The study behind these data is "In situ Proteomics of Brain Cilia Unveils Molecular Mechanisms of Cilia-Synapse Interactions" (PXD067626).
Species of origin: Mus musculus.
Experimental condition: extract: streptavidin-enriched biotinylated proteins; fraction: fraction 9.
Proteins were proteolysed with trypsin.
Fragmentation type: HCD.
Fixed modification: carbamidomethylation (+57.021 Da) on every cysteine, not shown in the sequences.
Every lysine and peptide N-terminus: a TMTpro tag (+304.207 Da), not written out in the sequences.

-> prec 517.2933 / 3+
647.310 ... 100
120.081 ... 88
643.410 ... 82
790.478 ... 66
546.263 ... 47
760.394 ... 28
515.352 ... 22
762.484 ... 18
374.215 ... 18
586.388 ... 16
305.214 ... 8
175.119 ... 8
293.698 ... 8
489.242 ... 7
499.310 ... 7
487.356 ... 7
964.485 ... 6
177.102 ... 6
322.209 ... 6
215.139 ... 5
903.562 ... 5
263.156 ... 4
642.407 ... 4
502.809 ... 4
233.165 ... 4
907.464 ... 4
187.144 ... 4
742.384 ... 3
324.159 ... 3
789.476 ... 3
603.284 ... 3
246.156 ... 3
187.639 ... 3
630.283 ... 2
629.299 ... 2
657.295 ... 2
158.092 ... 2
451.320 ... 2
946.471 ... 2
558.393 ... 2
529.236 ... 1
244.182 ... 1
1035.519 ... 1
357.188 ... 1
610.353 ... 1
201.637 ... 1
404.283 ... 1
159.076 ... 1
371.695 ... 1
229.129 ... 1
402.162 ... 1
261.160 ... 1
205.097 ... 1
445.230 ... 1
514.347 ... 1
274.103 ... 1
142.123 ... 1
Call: PIAGFITGDQAR (0.99)
Mods: only the fixed ones
Mass error: -0.3 ppm
Explained intensity: 92%
Bond coverage: 10 of 11
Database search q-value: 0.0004
Precursor neutral mass: 1548.858 Da
Order taken from the database: P1-I2
Ions assigned: 120.081 = F immonium, 158.092 = y1-NH3, 159.076 = int TG, 175.119 = y1, 177.102 = int GF-CO, 187.144 = int IT-CO, 205.097 = int GF, 215.139 = int IT, 229.129 = y2-NH3, 233.165 = int FI-CO, 246.156 = y2, 261.160 = int FI, 274.103 = int TGD, 305.214 = cleaved tag, 324.159 = y6^2, 357.188 = y3-NH3, 371.695 = y7-H2O^2, 374.215 = y3, 402.162 = int TGDQ, 445.230 = y8-H2O^2, 487.356 = a2, 489.242 = y4, 515.352 = b2, 529.236 = y5-NH3, 546.263 = y5, 558.393 = a3, 586.388 = b3, 629.299 = y6-H2O, 630.283 = y6-NH3, 643.410 = b4, 647.310 = y6, 742.384 = y7-H2O, 760.394 = y7, 762.484 = a5, 790.478 = b5, 903.562 = b6, 907.464 = y8, 946.471 = y9-H2O, 964.485 = y9, 1035.519 = y10